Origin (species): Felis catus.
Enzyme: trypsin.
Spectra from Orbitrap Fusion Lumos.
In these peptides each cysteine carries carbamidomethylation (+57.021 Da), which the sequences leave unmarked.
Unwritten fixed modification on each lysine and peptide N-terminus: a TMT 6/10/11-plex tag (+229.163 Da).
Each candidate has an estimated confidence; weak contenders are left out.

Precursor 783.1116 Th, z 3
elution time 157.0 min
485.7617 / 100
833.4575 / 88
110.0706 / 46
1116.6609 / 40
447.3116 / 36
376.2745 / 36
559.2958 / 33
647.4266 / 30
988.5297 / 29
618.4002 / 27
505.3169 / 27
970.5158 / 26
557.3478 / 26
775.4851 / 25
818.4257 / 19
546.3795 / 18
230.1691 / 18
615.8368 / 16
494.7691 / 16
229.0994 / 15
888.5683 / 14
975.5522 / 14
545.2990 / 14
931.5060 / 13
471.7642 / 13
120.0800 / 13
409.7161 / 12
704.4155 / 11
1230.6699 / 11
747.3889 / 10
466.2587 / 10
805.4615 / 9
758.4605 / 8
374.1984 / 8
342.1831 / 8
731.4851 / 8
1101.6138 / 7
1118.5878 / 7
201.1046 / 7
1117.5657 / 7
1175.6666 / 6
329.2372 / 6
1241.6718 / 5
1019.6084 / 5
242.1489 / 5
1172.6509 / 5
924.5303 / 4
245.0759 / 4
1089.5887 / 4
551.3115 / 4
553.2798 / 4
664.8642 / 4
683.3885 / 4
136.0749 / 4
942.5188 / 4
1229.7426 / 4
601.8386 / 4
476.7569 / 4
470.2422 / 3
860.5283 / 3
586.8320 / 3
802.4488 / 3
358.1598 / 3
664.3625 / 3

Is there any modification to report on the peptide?
Yes. Reportable: oxidation on M2.

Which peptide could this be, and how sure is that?
EM[Oxidation]LQALGLASIDELIEK (0.99)

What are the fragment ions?
y1 376.2745 | y2 505.3169 | y3 618.4002 | y4 731.4851 | y5 860.5283 | y6 975.5522 | y8 1175.6666 | b4 747.3889 | b5 818.4257 | b6 931.5060 | b7 988.5297 | b8 1101.6138 | b9 1172.6509 | b4-CH4SO 683.3885 | b7-CH4SO 924.5303 | b7-H2O 970.5158 | b10-H2O 1241.6718 | int ALG 242.1489 | int IDE 358.1598 | cleaved tag 230.1691
Probably mixed in: VLDFEHFLPMLQTVAK (3+, m/z 782.78): y2 447.3116 | y3 546.3795 | b3 557.3478 | y4 647.4266 | b4 704.4155 | y5 775.4851 | b5 833.4575 | y6 888.5683 | y7 1019.6084 | y8 1116.6609 | y9 1229.7426 | b8 1230.6699